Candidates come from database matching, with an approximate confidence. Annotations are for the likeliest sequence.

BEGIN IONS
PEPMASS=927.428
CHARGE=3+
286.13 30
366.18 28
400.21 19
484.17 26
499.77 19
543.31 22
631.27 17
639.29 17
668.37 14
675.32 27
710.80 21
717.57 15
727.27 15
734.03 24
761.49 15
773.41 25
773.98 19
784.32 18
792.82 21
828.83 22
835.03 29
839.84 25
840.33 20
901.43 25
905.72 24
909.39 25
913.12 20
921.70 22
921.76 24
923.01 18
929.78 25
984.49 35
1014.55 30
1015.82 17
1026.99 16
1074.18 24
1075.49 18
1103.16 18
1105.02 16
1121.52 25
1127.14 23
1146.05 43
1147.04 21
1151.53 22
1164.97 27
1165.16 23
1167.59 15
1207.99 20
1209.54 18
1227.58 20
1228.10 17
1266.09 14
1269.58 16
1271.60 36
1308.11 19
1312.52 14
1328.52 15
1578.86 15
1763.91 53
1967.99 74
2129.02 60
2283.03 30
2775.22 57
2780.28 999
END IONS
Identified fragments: y6+ 773.41; y8+ 1014.55; b3+ 366.18; b13++ 784.32; b12-H2O++ 710.80; b14-NH3++ 839.84; precursor-NH3+++ 921.76; precursor+ 2780.28
ID: HLDPNNDEKMDEEQAQIEEVLQR [0.60]; none of these [0.40]
Observed mass: 2779.262 Da

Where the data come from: The sample was obtained from Mus musculus. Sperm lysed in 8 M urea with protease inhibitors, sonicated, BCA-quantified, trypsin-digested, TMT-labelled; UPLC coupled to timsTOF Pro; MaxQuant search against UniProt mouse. Sample details: material: sperm from caudal epididymis; time: 8 weeks old; multiplexed genotypes: Tmem232 knockout and wild type. Peptides were generated by digestion with trypsin. Spectra were acquired on timsTOF Pro. These are deconvoluted peaks, so an ion of higher charge, the precursor included, can appear at its 1+ m/z.